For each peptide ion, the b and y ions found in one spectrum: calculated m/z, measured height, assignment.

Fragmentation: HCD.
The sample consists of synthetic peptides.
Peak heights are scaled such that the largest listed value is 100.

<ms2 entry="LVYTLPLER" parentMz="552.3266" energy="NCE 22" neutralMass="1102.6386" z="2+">
<mz_array>175.119 213.160 314.195 376.223 446.250 477.271 495.785 514.298 590.355 627.382 728.430 891.493 990.562</mz_array>
<intensity_array>2 66 2 10 39 9 2 62 7 20 30 100 3</intensity_array>
<ann>"y1" "b2" "y5²⁺" "b3" "y7²⁺" "b4" "y8²⁺" "y4" "b5" "y5" "y6" "y7" "y8"</ann>
</ms2>

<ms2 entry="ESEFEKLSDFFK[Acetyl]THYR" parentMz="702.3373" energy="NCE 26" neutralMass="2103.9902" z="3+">
<mz_array>175.119 217.082 238.124 288.648 338.182 346.124 373.701 447.235 475.241 520.769 576.289 578.283 621.799 678.341 742.388 746.394 806.910 815.885 863.415 880.444 884.415 893.463 944.965 988.481 1040.531 1065.474 1155.558 1212.542 1242.590 1355.674 1359.610</mz_array>
<intensity_array>14 15 16 20 37 16 31 42 42 99 100 14 44 53 72 99 68 5 7 84 7 41 60 29 16 35 7 16 13 6 13</intensity_array>
<ann>"y1" "b2" "y3²⁺" "y4²⁺" "y2" "b3" "y5²⁺" "y6²⁺" "y3" "y7²⁺" "y4" "y8²⁺" "y9²⁺" "y10²⁺" "y11²⁺" "y5" "y12²⁺" "b13²⁺" "b7" "y13²⁺" "b14²⁺" "y6" "y14²⁺" "y15²⁺" "y7" "b9" "y8" "b10" "y9" "y10" "b11"</ann>
</ms2>

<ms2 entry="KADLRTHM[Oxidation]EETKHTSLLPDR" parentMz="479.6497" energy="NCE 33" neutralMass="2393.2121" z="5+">
<mz_array>175.119 194.103 200.139 250.645 290.146 315.166 387.199 411.733 485.250 500.283 565.614 594.625 613.367 632.320 656.330 700.399 713.370 801.446</mz_array>
<intensity_array>44 19 2 2 10 10 100 4 2 12 1 4 5 4 1 4 2 2</intensity_array>
<ann>"y1" "y3²⁺" "b2" "y4²⁺" "y2" "b3" "y3" "b7²⁺" "b8²⁺" "y4" "b14³⁺" "b15³⁺" "y5" "b16³⁺" "y16³⁺" "y6" "y12²⁺" "y7"</ann>
</ms2>

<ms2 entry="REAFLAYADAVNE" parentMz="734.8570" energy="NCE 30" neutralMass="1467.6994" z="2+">
<mz_array>148.060 262.103 344.692 361.172 426.224 432.209 461.743 504.257 519.256 547.236 554.775 604.309 617.341 688.378 781.336 851.441 922.478 1037.505 1108.542 1207.611 1321.654</mz_array>
<intensity_array>15 100 8 10 44 2 25 9 34 1 12 2 31 86 1 40 19 56 69 55 2</intensity_array>
<ann>"y1" "y2" "b6²⁺" "y3" "b7²⁺" "y4" "b8²⁺" "b4" "b9²⁺" "y5" "b10²⁺" "b11²⁺" "b5" "b6" "y7" "b7" "b8" "b9" "b10" "b11" "b12"</ann>
</ms2>

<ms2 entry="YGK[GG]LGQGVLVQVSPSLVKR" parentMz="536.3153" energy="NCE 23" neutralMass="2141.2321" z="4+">
<mz_array>175.119 221.092 338.542 350.229 371.564 381.201 393.745 409.259 409.711 442.282 443.279 459.246 463.230 503.975 507.309 515.788 556.843 565.322 576.314 602.398 613.385 629.351 633.336 641.390 660.397 662.919 678.885 691.430 699.451 761.394 783.970 786.483 818.416 885.552 917.484 1030.568 1129.636</mz_array>
<intensity_array>3 2 2 6 13 7 11 15 5 2 23 20 4 1 60 12 76 11 4 2 100 7 6 4 4 5 3 28 12 9 2 10 14 8 20 8 1</intensity_array>
<ann>"y1" "b2" "y9³⁺" "y6²⁺" "y10³⁺" "b6²⁺" "y7²⁺" "y11³⁺" "b7²⁺" "y12³⁺" "y8²⁺" "b8²⁺" "b3" "y14³⁺" "y9²⁺" "b9²⁺" "y10²⁺" "b10²⁺" "b4" "y5" "y11²⁺" "b11²⁺" "b5" "y17³⁺" "y18³⁺" "y12²⁺" "b12²⁺" "y13²⁺" "y6" "b6" "y15²⁺" "y7" "b7" "y8" "b8" "b9" "b10"</ann>
</ms2>

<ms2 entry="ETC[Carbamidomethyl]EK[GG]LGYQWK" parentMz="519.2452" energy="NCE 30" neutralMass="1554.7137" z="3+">
<mz_array>147.113 231.098 312.661 333.192 341.171 391.128 397.713 461.251 518.782 520.171 583.304 624.314 663.319 681.336 762.309 794.420 1036.557</mz_array>
<intensity_array>8 3 3 27 2 1 3 12 5 2 1 19 5 100 3 25 2</intensity_array>
<ann>"y1" "b2" "y4²⁺" "y2" "y5²⁺" "b3" "y6²⁺" "y3" "y7²⁺" "b4" "y8²⁺" "y4" "y9²⁺" "y5" "b5" "y6" "y7"</ann>
</ms2>

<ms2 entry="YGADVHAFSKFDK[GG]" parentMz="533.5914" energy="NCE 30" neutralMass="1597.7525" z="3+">
<mz_array>221.092 261.156 292.129 322.145 357.664 376.183 407.156 523.251 547.275 596.809 643.283 651.346 654.323 669.809 689.841 714.321 718.352 738.378 885.446 956.484 1093.542</mz_array>
<intensity_array>17 16 4 7 3 8 5 9 34 15 2 4 7 3 65 2 100 9 23 28 10</intensity_array>
<ann>"b2" "y1" "b3" "b6²⁺" "b7²⁺" "y2" "b4" "y3" "y8²⁺" "y9²⁺" "b6" "y4" "y10²⁺" "b12²⁺" "y11²⁺" "b7" "y12²⁺" "y5" "y6" "y7" "y8"</ann>
</ms2>

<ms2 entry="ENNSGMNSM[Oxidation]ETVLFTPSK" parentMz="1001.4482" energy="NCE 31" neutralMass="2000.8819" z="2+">
<mz_array>147.113 234.145 244.093 331.198 358.136 432.245 579.314 685.337 692.398 791.466 892.514 1021.556 1168.592 1255.624 1369.667 1500.707 1557.729</mz_array>
<intensity_array>13 14 11 100 4 58 21 5 31 4 12 13 7 12 10 6 6</intensity_array>
<ann>"y1" "y2" "b2" "y3" "b3" "y4" "y5" "y12²⁺" "y6" "y7" "y8" "y9" "y10" "y11" "y12" "y13" "y14"</ann>
</ms2>

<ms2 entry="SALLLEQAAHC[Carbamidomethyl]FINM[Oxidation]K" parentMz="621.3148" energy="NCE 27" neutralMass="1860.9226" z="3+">
<mz_array>147.113 159.076 272.160 294.148 385.245 408.191 483.220 498.329 518.739 521.275 554.257 618.287 668.344 682.808 739.350 795.892 828.374 852.434 965.433 1036.470 1107.507</mz_array>
<intensity_array>3 20 46 3 15 7 4 3 2 2 5 9 2 38 100 62 4 27 4 3 2</intensity_array>
<ann>"y1" "b2" "b3" "y2" "b4" "y3" "y7²⁺" "b5" "y8²⁺" "y4" "y9²⁺" "y10²⁺" "y5" "y11²⁺" "y12²⁺" "y13²⁺" "y6" "y14²⁺" "y7" "y8" "y9"</ann>
</ms2>